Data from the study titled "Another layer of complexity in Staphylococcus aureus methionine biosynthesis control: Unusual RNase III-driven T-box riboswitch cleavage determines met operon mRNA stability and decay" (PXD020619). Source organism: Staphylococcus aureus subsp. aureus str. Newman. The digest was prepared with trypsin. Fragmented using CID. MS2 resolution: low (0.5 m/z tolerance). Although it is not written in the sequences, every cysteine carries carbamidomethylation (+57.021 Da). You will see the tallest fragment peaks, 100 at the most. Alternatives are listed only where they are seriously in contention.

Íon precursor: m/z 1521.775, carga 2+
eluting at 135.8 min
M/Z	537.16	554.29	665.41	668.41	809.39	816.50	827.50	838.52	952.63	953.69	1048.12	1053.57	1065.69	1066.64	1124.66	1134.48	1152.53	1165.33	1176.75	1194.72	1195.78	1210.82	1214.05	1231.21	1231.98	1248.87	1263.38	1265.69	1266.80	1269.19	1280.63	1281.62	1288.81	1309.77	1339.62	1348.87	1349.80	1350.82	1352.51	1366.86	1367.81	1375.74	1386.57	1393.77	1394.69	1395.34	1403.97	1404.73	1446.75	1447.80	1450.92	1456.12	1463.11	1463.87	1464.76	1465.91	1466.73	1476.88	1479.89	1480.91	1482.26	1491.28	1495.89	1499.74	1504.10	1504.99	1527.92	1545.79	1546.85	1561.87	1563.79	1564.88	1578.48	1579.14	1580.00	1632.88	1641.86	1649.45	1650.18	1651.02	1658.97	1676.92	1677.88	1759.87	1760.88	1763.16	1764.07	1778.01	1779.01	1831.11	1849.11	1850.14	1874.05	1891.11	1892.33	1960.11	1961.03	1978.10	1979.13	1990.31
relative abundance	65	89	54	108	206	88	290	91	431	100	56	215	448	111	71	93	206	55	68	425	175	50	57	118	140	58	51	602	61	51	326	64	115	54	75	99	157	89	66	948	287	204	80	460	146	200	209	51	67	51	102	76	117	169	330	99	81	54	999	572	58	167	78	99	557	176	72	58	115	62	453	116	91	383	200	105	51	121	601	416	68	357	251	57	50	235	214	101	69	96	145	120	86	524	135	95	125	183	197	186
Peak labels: 668.41: y5, 838.52: y7, 952.63: y8, 1065.69: y9, 1194.72: y10, 1265.69: y11, 1366.86: y12, 1479.89: y13, 1579.14: y14, 1650.18: y15, 1763.16: y16, 1891.11: y17, 1990.31: y18, 1231.21: y23 2+, 1288.81: y24 2+, 1403.97: y26 2+, 827.50: b8, 1053.57: b10, 1152.53: b11, 1280.63: b12, 1393.77: b13, 1464.76: b14, 1563.79: b15, 1676.92: b16, 1778.01: b17, 1849.11: b18, 1978.10: b19, 1309.77: b25 2+, 1176.75: y10-H2O, 1248.87: y11-NH3, 1348.87: y12-H2O, 1349.80: y12-NH3, 1561.87: y14-NH3, 665.41: b6-H2O, 809.39: b8-H2O, 1375.74: b13-H2O, 1446.75: b14-H2O, 1545.79: b15-H2O, 1546.85: b15-NH3, 1658.97: b16-H2O, 1759.87: b17-H2O, 1831.11: b18-H2O, 1960.11: b19-H2O, 1961.03: b19-NH3, 1124.66: a11, 554.29: y4 or a5, 953.69: y8 iso1, 1066.64: y9 iso1, 1195.78: y10 iso1, 1266.80: y11 iso1, 1281.62: b12 iso1, 1350.82: y12-NH3 iso1, 1367.81: y12 iso1, 1394.69: b13 iso1, 1465.91: b14 iso1, 1480.91: y13 iso1, 1564.88: b15 iso1, 1580.00: y14 iso1, 1651.02: y15 iso1, 1677.88: b16 iso1, 1764.07: y16 iso1, 1779.01: b17 iso1, 1850.14: b18 iso1, 1979.13: b19 iso1
Call: VHETDTGSPEVQIAVLTAEINAVNEHLR
Estimated probability: 0.99
Chemical formula: C130H212N38O46; Monoisotopic mass: 3041.5418 Da; Explained intensity: 80%; Bonds covered: 18 of 27; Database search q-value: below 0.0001; Protein: Small ribosomal subunit protein uS15 (rpsO, A6QGH2); Location: 17-44